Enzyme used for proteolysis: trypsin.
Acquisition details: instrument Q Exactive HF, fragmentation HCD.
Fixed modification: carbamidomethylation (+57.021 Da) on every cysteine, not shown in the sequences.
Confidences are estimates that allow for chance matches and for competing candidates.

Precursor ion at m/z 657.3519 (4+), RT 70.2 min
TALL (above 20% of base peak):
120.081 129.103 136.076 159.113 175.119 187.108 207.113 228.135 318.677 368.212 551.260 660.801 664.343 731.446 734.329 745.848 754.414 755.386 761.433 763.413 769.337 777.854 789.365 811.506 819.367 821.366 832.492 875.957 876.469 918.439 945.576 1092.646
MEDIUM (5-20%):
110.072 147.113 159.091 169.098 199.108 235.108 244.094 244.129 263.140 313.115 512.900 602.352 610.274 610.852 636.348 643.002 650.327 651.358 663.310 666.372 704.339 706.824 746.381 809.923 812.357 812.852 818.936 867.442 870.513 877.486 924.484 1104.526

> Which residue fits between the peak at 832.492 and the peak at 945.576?
Taking the difference yields 113.084, in agreement with leucine or isoleucine (L/I), residue mass 113.084.

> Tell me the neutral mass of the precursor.
Mass (neutral) 2625.378 Da, computed as (m/z − 1.00728) × 4.

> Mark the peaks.
- 763.413: b7
- 832.492: y7
- 120.081: F immonium
- 664.343: b6
- 754.414: y13^2
- 945.576: y8
- 1092.646: y9
- 875.957: y15^2
- 551.260: b5
- 175.119: y1
- 731.446: y6
- 746.381: b7-NH3
- 818.936: y14^2
- 666.372: y11-H2O^2
- 867.442: y15-NH3^2
- 636.348: a6
- 110.072: H immonium
- 809.923: y14-H2O^2
- 610.852: y10^2

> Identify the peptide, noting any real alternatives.
LGEHNIVINEGTEQFITSEKVIR
Confidence: 0.99

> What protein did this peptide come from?
Serine protease 59, tandem duplicate 2 isoform X1 (prss59.2, A0AC58HF42), residues 84 to 106; it is shared, with other genes numbering 1.